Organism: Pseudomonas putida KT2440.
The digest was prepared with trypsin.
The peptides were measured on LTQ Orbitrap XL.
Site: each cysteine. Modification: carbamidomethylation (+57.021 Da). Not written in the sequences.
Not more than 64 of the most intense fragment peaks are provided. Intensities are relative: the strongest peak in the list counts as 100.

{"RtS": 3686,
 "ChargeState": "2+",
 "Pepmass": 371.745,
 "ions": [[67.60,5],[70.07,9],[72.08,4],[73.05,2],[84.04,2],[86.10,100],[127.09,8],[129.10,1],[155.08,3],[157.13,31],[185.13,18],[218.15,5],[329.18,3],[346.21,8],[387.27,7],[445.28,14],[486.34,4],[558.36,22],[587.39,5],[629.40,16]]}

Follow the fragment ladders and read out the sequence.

For the precursor at m/z 371.745 in charge state 2+, the neutral mass is 741.475 Da.

Starting from water plus a proton (19.018), the y series reads from the C-terminus:
y2 218.15: +199.13 = perhaps A + K (order unknown)
y3 346.21: +128.06 = Q
y4 445.28: +99.07 = V
y5 558.36: +113.08 = L/I
y6 629.40: +71.04 = A
MH+ - last y ion: 113.08 = L/I

From these steps alone: LALVQ[199.13 Da]. L is written for L/I.

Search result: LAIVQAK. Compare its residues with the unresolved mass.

AK weighs 199.132, for the gap of 199.13.
Peptide mass: 741.475 Da (calculated).

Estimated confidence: high, 99%
Marked peaks: 72.08 is imm V | 84.04 is imm Q-NH3 | 86.10 is imm L/I | 129.10 is y1-H2O | 157.13 is a2 | 185.13 is b2 | 218.15 is y2 | 329.18 is y3-NH3 | 346.21 is y3 | 445.28 is y4 | 558.36 is y5 | 629.40 is y6